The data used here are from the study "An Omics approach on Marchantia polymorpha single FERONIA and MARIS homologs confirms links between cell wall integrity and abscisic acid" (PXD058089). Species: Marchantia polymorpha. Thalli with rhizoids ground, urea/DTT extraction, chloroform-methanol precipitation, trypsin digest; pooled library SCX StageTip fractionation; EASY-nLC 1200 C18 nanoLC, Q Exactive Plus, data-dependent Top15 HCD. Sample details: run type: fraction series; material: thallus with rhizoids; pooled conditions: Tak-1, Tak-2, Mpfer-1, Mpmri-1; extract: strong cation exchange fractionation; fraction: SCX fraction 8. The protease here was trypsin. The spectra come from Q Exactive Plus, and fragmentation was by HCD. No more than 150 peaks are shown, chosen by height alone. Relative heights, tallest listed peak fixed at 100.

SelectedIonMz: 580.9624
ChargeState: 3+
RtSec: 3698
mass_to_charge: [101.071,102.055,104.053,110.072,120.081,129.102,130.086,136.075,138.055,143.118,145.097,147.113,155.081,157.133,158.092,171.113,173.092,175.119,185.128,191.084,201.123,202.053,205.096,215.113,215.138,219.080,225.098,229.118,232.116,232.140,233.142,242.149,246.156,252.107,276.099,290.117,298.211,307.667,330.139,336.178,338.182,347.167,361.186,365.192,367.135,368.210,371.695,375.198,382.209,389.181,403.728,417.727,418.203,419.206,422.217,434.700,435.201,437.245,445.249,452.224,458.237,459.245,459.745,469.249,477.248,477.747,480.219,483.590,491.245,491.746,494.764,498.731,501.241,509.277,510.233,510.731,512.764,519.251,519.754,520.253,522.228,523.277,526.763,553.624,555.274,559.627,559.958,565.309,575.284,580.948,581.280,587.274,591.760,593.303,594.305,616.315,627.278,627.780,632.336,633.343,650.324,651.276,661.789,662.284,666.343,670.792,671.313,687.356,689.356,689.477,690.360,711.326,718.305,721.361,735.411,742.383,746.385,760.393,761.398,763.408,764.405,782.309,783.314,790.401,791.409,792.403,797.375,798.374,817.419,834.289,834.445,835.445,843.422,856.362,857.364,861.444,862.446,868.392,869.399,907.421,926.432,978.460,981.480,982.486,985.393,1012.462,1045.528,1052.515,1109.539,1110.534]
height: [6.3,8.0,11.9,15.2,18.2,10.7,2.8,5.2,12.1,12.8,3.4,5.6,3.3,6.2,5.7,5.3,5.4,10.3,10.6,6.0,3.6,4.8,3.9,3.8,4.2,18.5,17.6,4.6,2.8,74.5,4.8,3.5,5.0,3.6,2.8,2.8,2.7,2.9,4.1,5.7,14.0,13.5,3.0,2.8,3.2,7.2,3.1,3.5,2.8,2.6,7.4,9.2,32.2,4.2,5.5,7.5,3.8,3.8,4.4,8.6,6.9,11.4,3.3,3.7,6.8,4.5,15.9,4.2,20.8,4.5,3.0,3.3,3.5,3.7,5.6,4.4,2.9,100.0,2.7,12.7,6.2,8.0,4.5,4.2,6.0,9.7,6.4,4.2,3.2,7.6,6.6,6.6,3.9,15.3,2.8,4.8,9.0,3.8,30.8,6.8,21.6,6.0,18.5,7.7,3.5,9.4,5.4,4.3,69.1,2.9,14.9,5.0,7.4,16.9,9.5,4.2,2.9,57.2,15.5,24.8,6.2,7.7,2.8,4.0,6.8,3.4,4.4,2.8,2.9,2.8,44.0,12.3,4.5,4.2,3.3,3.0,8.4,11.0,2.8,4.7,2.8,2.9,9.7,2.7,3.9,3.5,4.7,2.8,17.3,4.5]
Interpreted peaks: 104.053 imm(M), 110.072 imm(H), 143.118 int(IG-CO), 145.097 int(TA-CO), 155.081 int(TA-H2O), 157.133 int(IA-CO), 158.092 y1-NH3, 171.113 int(IG), 173.092 int(TA), 175.119 y1, 185.128 int(IA), 191.084 int(AM(ox)-CO), 201.123 a2, 215.113 y2-NH3, 215.138 int(LT), 219.080 int(AM(ox)), 229.118 b2, 232.140 y2, 233.142 y2 13C, 242.149 int(GIA), 252.107 int(NH), 276.099 int(M(ox)AG), 290.117 int(AM(ox)A), 307.667 y6-H2O²⁺, 330.139 y3-NH3, 336.178 y7-H2O²⁺, 347.167 y3, 365.192 int(NHI), 367.135 int(DNH), 371.695 y8-H2O²⁺, 382.209 b7²⁺, 417.727 b8²⁺, 418.203 y4, 419.206 y4 13C, 422.217 int(NHIG), 452.224 a4, 480.219 b4, 491.245 b9²⁺, 491.746 b9²⁺ 13C, 501.241 y5-H2O, 519.251 y5, 520.253 y5 13C, 526.763 b10²⁺, 555.274 b11²⁺, 559.627 prec-CH4SO³⁺, 559.958 prec-CH4SO³⁺ 13C, 565.309 a5, 575.284 prec-NH3³⁺, 593.303 b5, 594.305 b5 13C, 632.336 y6, 633.343 y6 13C, 650.324 b6, 689.356 y7, 690.360 y7 13C, 735.411 a7, 742.383 y8-H2O, 746.385 b7-NH3, 760.393 y8, 761.398 y8 13C, 763.408 b7, 764.405 b7 13C, 817.419 b8-NH3, 834.445 b8, 835.445 b8 13C, 907.421 y9, 978.460 y10, 981.480 b9, 982.486 b9 13C, 1052.515 b10, 1109.539 b11, 1110.534 b11 13C
Best hit: IDNHIGIAM(ox)AGLTADGR, 0.99
PTMs: oxidation on M9
Formula: C72H121N23O25S
Calculated mass: 1739.8625 Da
Mass error: +1.7 ppm
Matched intensity: 66%
Backbone bonds with an ion: 14 of 16
Source protein: Proteasome subunit alpha type (AXG93_138s1220, A0A176VNJ1)
Location: 66-82
Species: Marchantia polymorpha
Order not fixed by the main ion series: I1-D2, N3-H4